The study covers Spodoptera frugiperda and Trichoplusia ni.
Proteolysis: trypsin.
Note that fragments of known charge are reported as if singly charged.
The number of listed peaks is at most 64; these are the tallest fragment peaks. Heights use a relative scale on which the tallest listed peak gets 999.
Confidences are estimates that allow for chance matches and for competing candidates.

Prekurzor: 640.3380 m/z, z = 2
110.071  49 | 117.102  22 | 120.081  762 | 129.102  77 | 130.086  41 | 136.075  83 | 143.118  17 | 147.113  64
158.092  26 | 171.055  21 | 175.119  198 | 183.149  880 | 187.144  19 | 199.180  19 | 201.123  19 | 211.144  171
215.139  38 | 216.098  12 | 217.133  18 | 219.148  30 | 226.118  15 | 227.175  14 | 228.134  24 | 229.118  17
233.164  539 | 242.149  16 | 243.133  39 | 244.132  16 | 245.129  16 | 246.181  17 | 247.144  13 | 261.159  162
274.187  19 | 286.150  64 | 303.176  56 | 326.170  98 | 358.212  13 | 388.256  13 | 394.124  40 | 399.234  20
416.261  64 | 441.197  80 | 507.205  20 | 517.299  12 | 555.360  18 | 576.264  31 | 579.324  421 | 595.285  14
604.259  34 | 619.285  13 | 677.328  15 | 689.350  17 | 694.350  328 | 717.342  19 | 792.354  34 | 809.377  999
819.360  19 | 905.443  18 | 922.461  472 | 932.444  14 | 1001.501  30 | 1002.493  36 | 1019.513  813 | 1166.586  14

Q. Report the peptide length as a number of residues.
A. Number of residues: 10.

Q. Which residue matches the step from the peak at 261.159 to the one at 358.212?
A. The residue mass of proline (P) is 97.053, which matches the gap of 97.053.

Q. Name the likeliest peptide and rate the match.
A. LFPIDDYLQR (confidence 99%)

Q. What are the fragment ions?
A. 120.081 (imm F); 136.075 (imm Y); 158.092 (y1-NH3); 175.119 (y1); 183.149 (int. PI-CO); 201.123 (int. ID-CO); 211.144 (int. PI); 217.133 (int. FP-CO); 229.118 (int. ID); 233.164 (a2); 242.149 (int. LQ); 245.129 (int. FP); 261.159 (b2); 286.150 (y2-NH3); 303.176 (y2); 326.170 (int. PID); 358.212 (b3); 394.124 (int. DDY); 399.234 (y3-NH3); 416.261 (y3); 441.197 (int. PIDD); 507.205 (int. IDDY); 579.324 (y4); 604.259 (int. PIDDY); 677.328 (y5-NH3); 694.350 (y5); 717.342 (int. PIDDYL); 792.354 (y6-NH3); 809.377 (y6); 922.461 (y7); 1001.501 (y8-H2O); 1002.493 (y8-NH3); 1019.513 (y8); 1166.586 (y9)

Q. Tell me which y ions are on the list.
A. y1, y2, y3, y4, y5, y6, y7, y8 and y9.

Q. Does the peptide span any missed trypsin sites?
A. There are none.